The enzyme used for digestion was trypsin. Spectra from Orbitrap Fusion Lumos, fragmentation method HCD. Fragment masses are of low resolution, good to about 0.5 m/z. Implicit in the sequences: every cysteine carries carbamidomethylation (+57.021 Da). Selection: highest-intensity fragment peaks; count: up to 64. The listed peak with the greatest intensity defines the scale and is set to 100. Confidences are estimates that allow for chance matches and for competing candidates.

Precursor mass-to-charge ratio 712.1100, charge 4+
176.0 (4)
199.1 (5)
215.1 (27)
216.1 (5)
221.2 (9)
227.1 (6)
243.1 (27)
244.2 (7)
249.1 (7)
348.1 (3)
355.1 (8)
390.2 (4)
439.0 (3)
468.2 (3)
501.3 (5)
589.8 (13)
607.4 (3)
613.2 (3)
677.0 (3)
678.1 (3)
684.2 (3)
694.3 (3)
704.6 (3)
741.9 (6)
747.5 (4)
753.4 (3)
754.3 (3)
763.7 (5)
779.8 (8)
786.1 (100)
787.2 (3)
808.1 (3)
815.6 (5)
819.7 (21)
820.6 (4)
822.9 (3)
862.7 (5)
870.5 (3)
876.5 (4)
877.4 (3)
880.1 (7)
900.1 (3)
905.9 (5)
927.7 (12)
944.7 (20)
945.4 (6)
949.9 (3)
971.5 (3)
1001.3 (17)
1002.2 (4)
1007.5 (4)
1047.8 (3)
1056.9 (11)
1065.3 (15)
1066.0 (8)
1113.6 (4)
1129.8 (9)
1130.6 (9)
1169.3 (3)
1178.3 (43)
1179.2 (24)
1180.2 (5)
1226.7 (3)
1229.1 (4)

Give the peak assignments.
215.1  a2
227.1  y2-NH3
243.1  b2
390.2  b3
501.3  y4
741.9  y12++
786.1  y19+++
815.6  y13++
819.7  y20+++
876.5  y7
877.4  y7 M+1
880.1  y14++
944.7  y15++
1001.3  y16++
1007.5  y8
1065.3  y17++
1129.8  y18++
1178.3  y19++

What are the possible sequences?
  IEFTPEQIEEFKEAFMLFDRTPK, very strong, 99%